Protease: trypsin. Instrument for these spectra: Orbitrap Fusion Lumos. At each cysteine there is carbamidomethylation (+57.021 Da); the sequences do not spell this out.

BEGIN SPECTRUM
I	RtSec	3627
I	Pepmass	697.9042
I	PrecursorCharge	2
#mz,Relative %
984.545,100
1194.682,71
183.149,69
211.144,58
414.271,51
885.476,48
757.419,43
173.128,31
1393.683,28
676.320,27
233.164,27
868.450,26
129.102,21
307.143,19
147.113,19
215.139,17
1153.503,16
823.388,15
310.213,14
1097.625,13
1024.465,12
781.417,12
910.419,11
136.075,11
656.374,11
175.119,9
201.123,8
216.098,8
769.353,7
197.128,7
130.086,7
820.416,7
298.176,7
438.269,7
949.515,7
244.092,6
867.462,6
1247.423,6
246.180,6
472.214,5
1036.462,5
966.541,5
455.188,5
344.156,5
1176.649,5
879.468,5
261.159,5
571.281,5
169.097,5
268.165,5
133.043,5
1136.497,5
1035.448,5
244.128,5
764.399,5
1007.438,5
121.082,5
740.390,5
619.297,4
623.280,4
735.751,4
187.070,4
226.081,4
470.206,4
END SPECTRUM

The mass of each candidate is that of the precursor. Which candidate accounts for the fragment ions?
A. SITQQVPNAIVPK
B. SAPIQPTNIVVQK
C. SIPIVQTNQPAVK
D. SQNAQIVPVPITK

C, SIPIVQTNQPAVK. Matches among the b and y ions: 4 for A, 1 for B, 11 for C and 2 for D.

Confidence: almost certain, 99%
Annotation:
* 147.11 = y1 +K
* 246.18 = y2 +V
* 414.27 = y4 +PA
* 656.37 = y6 +NQ
* 757.42 = y7 +T
* 885.48 = y8 +Q
* 984.55 = y9 +V
* 1097.63 = y10 +I
* 1194.68 = y11 +P
* 201.12 = b2 +SI
* 298.18 = b3 +P
* 129.10 = y1-H2O
* 130.09 = y1-NH3
* 740.39 = y7-NH3
* 867.46 = y8-H2O
* 868.45 = y8-NH3
* 966.54 = y9-H2O
* 173.13 = a2
* 169.10 = internal-PA
* 183.15 = internal-IP-CO
* 211.14 = internal-IP
* 216.10 = internal-TN
* 268.17 = internal-PAV
* 310.21 = internal-PIV
* 344.16 = internal-QTN
* 438.27 = internal-PIVQ
* 472.21 = internal-QTNQ
Probably co-isolated: EIENSFGGNLCR, charge 2, m/z 698.32; its peaks: y1 175.12, y5 619.30, y6 676.32, y7 823.39, y8 910.42, y9 1024.47, y10 1153.50